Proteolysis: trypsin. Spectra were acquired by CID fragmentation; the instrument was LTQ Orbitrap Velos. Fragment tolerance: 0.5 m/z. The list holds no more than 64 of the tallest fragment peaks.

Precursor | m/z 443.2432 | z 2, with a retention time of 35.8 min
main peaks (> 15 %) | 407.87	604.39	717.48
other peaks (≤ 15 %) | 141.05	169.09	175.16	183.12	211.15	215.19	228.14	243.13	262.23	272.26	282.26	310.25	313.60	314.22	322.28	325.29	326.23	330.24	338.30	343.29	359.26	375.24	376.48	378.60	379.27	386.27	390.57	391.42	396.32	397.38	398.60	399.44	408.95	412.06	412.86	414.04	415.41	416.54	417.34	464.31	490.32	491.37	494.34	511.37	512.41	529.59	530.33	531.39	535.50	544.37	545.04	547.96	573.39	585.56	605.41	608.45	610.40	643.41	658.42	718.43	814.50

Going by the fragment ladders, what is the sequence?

Converting the precursor at m/z 443.2432 (2+) to neutral mass gives 884.472 Da.

y series, C-terminal residue first, counted from water plus a proton (19.018):
y2 262.23: +243.21 = a gap that could be D + K/Q, or E + N, or G + W, or R + S
y3 375.24: +113.01 = L/I
y4 490.32: +115.08 = D
y5 604.39: +114.07 = N
y6 717.48: +113.09 = L/I
y7 814.50: +97.02 = P
What is left from the last y ion to MH+: 70.98 = A

b series, read from the N-terminus, starting from a proton (1.007):
b2 169.09: +168.08 = a gap that could be A + P
b3 282.26: +113.17 = L/I
b4 396.32: +114.06 = N
b5 511.37: +115.05 = D
The whole peptide (MH+ - H2O) lies 356.10 above the last b ion, matching an open gap

So far the sequence reads APLNDL<243.21>, with masses in place of the unread parts. L = Leu or Ile.

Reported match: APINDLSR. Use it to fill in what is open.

The gap of 243.21 is SR, calculated 243.133.
Total: 884.472 Da calculated, 884.472 Da from the precursor.

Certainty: high, 99%
Assignments: 169.09 b2; 262.23 y2; 282.26 b3; 359.26 y6²⁺; 375.24 y3; 396.32 b4; 407.87 y7²⁺; 490.32 y4; 491.37 y4 iso1; 511.37 b5; 512.41 b5 iso1; 604.39 y5; 605.41 y5 iso1; 717.48 y6; 718.43 y6 iso1; 814.50 y7